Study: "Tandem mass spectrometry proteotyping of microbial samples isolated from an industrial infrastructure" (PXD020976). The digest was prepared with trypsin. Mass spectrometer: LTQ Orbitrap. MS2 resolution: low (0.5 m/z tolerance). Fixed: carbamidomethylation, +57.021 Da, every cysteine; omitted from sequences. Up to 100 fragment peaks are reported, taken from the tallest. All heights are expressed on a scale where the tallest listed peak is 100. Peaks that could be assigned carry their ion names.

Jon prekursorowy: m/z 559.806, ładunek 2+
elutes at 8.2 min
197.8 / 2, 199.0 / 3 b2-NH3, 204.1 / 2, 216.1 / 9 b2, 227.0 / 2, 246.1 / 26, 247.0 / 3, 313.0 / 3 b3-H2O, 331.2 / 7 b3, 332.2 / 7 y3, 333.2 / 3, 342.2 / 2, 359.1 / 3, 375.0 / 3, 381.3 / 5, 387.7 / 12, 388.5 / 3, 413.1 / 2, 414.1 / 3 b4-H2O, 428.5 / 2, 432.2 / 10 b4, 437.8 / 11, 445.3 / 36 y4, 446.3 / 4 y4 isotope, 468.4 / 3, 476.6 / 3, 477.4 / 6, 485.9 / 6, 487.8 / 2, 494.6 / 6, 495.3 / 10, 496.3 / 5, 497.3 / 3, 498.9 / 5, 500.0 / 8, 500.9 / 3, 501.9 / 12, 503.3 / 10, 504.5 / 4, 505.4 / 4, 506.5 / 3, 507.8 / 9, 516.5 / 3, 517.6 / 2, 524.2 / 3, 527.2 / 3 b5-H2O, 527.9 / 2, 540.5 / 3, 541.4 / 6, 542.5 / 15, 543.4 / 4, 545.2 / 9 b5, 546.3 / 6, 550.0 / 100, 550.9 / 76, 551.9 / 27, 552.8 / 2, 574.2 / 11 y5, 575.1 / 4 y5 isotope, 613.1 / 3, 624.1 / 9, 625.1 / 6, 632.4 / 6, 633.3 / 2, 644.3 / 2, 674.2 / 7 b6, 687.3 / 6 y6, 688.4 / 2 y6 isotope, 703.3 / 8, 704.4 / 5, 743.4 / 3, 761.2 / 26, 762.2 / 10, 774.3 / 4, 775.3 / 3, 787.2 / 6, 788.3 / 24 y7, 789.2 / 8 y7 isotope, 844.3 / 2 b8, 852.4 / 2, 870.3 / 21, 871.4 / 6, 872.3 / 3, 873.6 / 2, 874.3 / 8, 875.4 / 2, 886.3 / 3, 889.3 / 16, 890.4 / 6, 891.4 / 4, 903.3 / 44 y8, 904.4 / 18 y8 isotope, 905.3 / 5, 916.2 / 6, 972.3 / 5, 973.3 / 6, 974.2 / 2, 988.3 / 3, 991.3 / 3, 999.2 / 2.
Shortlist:
1. SKDTIELGQK | confident
Mods: none
Elemental formula: C47H83N13O18
Intensity explained: 26%
Observed mass: 1117.597 Da
Order taken from the database: S1-K2, Q9-K10